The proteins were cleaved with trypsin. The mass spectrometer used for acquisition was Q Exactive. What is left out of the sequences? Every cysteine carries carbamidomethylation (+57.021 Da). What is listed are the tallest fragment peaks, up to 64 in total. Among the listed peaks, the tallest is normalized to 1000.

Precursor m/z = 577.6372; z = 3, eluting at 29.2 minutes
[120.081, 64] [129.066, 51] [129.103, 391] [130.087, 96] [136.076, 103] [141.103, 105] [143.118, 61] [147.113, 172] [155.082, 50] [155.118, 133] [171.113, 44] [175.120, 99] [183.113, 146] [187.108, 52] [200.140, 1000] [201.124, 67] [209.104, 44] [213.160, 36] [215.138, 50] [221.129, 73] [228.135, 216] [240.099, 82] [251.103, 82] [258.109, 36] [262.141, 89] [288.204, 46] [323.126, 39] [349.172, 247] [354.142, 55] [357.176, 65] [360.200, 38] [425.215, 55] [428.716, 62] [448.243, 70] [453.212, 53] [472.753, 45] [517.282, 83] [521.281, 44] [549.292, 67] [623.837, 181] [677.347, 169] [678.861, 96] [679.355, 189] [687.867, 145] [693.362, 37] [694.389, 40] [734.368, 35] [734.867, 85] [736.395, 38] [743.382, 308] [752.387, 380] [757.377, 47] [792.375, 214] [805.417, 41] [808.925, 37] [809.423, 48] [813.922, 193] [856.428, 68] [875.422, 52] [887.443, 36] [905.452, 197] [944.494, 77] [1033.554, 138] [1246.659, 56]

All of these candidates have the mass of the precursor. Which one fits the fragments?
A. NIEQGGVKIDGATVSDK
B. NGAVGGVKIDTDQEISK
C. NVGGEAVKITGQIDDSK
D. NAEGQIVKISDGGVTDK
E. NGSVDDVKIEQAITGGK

A, i.e. NIEQGGVKIDGATVSDK. Matched b and y ion counts: 17 for A, 2 for B, 3 for C, 3 for D and 2 for E.

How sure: confident, 99%
Interpreted peaks: 147.113 (y1) | 262.141 (y2) | 349.172 (y3) | 448.243 (y4) | 549.292 (y5) | 677.347 (y7) | 792.375 (y8) | 905.452 (y9) | 1033.554 (y10) | 517.282 (y10^2) | 1246.659 (y13) | 623.837 (y13^2) | 687.867 (y14^2) | 752.387 (y15^2) | 808.925 (y16^2) | 228.135 (b2) | 357.176 (b3) | 129.103 (y1-18) | 130.087 (y1-17) | 887.443 (y9-18) | 678.861 (y14-18^2) | 679.355 (y14-17^2) | 743.382 (y15-18^2) | 809.423 (b8-17) | 200.140 (a2) | 129.066 (internal GA) | 183.113 (internal TV-18) | 187.108 (internal VS) | 201.124 (internal TV) | 240.099 (internal EQ-18) | 258.109 (internal EQ)